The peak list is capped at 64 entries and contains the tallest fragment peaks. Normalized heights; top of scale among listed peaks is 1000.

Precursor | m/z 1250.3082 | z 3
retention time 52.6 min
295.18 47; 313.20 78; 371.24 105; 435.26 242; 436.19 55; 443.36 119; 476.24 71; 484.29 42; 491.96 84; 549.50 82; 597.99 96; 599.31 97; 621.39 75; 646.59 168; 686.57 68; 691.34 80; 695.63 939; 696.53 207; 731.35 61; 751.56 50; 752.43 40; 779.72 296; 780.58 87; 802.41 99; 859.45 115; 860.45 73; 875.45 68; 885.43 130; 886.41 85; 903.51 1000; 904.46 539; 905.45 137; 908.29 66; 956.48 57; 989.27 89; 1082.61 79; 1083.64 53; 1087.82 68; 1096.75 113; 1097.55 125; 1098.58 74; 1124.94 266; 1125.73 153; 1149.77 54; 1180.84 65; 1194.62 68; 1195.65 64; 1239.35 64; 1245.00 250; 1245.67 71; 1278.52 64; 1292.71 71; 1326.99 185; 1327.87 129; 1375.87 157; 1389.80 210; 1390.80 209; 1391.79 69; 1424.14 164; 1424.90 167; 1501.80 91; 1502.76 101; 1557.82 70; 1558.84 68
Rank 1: RYDPAQATPPPPPLPSQYSQPAPPLSSSSLHIHSK, 0.99
Modifications: none; Formula: C169H258N46O51; Calculated mass: 3747.9009 Da; Error: +0.5 ppm; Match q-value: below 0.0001; Taxon: Mus musculus; Observed mass: 3747.903 Da; Stretches of unproven order: R1-D3, P4-Q6, P13-L14, P15-Y18, S19-Q20, P21-A22, P24-L25, S26-L30, H33-K35
Ions assigned:
ion	m/z
b8	903.51
y13++	695.63
b8 M+1	904.46
y15++	779.72
y21++	1124.94
b3	435.26
y13	1389.80
y13 M+1	1390.80
y25++	1326.99
b12++	646.59
y27++	1424.14
b8-H2O	885.43
b10	1097.55
b20++	1096.75
y3	371.24
b14 M+1	1502.76
b7	802.41
b11++	597.99
b14	1501.80
b18++	989.27
b10++	549.50
y10	1082.61
y5	621.39
b10 M+1	1098.58
y12	1292.71
y15	1557.82
b11	1194.62
a8	875.45
y15 M+1	1558.84
b22++	1180.84
b6	731.35
b3 M+1	436.19
y10 M+1	1083.64
b14++	751.56
y4	484.29

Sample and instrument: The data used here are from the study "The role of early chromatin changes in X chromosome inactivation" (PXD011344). Sampled organism(s): Mus musculus. Sample conditions: strain: TX1072 female embryonic stem cell line or derived clone; material: embryonic stem cell nuclear extract; extract: anti-FLAG immunoprecipitation, on-bead digest. The protein sample was treated with trypsin for digestion. Acquisition details: instrument Orbitrap Fusion, fragmentation HCD. Fragment m/z values are accurate only to about 0.5.